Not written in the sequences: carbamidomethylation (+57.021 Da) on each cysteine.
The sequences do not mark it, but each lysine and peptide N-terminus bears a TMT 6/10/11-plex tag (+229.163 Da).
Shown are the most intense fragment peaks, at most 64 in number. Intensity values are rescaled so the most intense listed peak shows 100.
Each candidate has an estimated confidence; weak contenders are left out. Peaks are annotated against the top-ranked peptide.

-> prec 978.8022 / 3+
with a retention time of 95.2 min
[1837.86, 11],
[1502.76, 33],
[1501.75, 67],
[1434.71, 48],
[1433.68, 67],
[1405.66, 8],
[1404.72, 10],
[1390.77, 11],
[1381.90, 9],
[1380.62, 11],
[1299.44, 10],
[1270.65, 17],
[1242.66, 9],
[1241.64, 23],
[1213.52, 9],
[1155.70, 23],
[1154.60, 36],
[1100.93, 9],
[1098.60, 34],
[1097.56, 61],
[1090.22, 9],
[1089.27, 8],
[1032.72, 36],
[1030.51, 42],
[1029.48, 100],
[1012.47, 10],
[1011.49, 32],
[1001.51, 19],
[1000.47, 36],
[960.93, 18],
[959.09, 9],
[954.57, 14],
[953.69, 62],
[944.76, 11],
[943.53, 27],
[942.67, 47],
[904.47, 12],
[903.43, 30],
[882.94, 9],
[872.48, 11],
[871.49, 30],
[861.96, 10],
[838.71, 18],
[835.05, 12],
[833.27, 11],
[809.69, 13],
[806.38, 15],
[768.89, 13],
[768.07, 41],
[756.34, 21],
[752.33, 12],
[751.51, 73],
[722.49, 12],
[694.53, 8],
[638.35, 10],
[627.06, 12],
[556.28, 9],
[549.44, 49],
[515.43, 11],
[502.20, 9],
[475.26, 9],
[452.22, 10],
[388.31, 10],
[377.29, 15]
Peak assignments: 1029.48 [b(9)], 751.51 [y(13)++], 1501.75 [y(13)], 1433.68 [b(13)], 953.69 [y(17)++], 1097.56 [y(9)], 549.44 [y(9)++], 1434.71 [b(13) M+1], 942.67 [b(8)], 1030.51 [b(9) M+1], 1000.47 [y(8)], 1032.72 [y(19)++], 1154.60 [y(10)], 1098.60 [y(9) M+1], 1502.76 [y(13) M+1], 1011.49 [b(9)-H2O], 903.43 [y(7)], 871.49 [b(7)], 943.53 [b(8) M+1], 1241.64 [y(11)], 1155.70 [y(10) M+1], 756.34 [b(6)], 1001.51 [y(8) M+1], 1270.65 [b(12)], 806.38 [y(6)], 904.47 [y(7) M+1], 515.43 [b(9)++], 1380.62 [b(25)++], 833.27 [y(14)++], 1837.86 [b(17)], 872.48 [b(7) M+1], 388.31 [b(2)], 452.22 [y(7)++], 638.35 [y(4)], 1299.44 [b(24)++], 1404.72 [y(12)], 1012.47 [b(9)-H2O M+1], 959.09 [b(18)-H2O++], 1090.22 [y(20)++], 475.26 [y(3)], 1213.52 [b(11)], 556.28 [b(4)], 1405.66 [y(12) M+1]
Possible identities:
- ASPAAEDASPSGYPYSGPPPPAYHYR (prob. 99%)
Elemental formula: C131[13C]4H189N32[15N]O41
Monoisotopic mass: 2933.3823 Da
Precursor mass error: +0.8 ppm
Share of listed intensity explained: 82%
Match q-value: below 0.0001
From protein: USP6 N-terminal-like protein (USP6NL, Q92738)
Species: Homo sapiens
Residues whose order the peaks leave open: A1-S2, P3-A4, A5-E6, P10-S11, P21-A22

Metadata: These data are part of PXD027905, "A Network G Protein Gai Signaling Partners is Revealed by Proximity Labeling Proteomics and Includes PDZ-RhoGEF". Species of origin: Homo sapiens. The study used BioID2 proximity labeling in intact cells to find proteins that selectively interact with the GTP-bound (active) form of Gαi1. Biotinylated proteins from cells expressing BioID2-tagged Gαi1 constructs, including a constitutively active mutant, were compared by TMT 10-plex quantitative proteomics. All conditions are multiplexed in one pooled, fractionated sample. Proteins were digested with trypsin. Instrument: Orbitrap Fusion; fragmentation: CID. The fragment scans are low resolution (about ±0.5 m/z).